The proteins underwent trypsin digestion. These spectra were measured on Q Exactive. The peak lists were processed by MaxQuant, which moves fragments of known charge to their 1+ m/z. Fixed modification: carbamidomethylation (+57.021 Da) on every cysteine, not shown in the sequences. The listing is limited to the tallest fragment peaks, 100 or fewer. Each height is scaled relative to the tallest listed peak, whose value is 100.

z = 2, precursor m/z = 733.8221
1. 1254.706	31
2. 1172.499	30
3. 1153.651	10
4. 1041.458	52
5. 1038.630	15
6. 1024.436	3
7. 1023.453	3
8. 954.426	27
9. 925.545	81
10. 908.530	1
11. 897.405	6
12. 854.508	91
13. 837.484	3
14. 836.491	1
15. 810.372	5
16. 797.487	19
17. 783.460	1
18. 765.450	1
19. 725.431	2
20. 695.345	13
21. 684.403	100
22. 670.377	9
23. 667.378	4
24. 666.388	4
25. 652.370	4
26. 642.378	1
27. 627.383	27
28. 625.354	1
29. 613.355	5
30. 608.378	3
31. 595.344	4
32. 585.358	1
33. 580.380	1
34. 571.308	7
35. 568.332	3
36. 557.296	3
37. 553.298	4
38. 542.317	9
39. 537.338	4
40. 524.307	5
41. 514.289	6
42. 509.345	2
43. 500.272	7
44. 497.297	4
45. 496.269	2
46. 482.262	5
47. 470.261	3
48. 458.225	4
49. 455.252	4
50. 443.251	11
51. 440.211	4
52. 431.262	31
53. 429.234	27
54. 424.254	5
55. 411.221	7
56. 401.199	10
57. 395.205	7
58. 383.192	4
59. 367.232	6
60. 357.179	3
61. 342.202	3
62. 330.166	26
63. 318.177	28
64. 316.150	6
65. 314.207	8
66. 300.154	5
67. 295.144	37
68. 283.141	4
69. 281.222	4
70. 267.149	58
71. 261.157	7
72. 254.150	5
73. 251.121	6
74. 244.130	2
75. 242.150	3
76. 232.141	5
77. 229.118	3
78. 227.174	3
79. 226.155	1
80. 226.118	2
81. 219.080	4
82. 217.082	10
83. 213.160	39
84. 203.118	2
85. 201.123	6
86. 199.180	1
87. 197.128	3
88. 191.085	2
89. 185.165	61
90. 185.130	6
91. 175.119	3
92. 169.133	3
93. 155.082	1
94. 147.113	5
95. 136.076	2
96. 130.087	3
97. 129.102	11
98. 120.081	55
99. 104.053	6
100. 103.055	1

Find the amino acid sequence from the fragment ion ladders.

The uncharged mass of the precursor at m/z 733.8221 (2+) is 1465.630 Da.

Starting from water plus a proton (19.018), the y series reads from the C-terminus:
y1 175.119: +156.101 = R
y2 232.141: +57.022 = G
y3 395.205: +163.064 = Y
y(n) 695.345: +300.140 = a gap that fits H + Y, or N + W (order open)
y(n) 810.372: +115.027 = D
y(n) 897.405: +87.033 = S
y(n) 954.426: +57.021 = G
y(n) 1041.458: +87.032 = S
y(n) 1172.499: +131.041 = M
From the last y ion to the intact peptide (MH+): 294.14 = a mass that would fit F + F

Sequence with mass gaps: [294.14 Da]MSGSD[300.140 Da]YGR.

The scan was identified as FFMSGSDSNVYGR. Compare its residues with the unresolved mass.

The gap of 294.14 is FF, calculated 294.137.
The gap of 300.140 is SNV, calculated 300.143.
The peptide's calculated mass is 1465.630 Da.

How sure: near certain, 99%
Peak assignments: a(2) at 267.149; F immonium at 120.081; y(10) at 1041.458; b(2) at 295.144; y(11) at 1172.499; y(9) at 954.426; y(6) at 695.345; y(3) at 395.205; M immonium at 104.053; y(8) at 897.405; y(2) at 232.141; y(7) at 810.372; y(10)-H2O at 1023.453; y(1) at 175.119; y(10)-NH3 at 1024.436; Y immonium at 136.076